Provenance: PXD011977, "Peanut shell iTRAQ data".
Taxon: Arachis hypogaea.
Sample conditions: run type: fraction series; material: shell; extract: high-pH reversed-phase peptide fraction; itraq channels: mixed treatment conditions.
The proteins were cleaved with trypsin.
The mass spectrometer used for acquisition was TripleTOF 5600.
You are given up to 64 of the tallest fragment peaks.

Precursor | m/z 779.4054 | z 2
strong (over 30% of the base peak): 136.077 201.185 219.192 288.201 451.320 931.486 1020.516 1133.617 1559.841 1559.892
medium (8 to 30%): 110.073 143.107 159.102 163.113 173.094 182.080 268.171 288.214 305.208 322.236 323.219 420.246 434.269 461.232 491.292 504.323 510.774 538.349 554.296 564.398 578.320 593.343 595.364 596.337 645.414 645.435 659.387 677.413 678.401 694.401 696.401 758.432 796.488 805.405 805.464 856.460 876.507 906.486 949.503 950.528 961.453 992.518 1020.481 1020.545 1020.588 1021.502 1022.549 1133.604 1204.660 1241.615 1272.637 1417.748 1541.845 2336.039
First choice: (+304.21)-WSVQSGAIATAY
Estimated probability: 99%
Modified residues: an iTRAQ 8-plex tag on the N-terminus; Formula: C64[13C]7H108N17[15N]O21; Calculated monoisotopic mass: 1556.8142 Da; Mass error: -11.5 ppm; Share of listed intensity explained: 20%; Bonds covered: 8 of 11; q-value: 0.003; Observed mass: 1556.796 Da; Order not fixed by the main ion series: V3-Q4, S5-G6, T10-A11
Peaks accounted for: y1 (182.080), b1 (491.292), b2 (578.320), b4 (805.464), b6 (949.503), b7 (1020.545), b8 (1133.617), b9 (1204.660), b3-H2O (659.387), b6-H2O (931.486), immonium Y (136.077)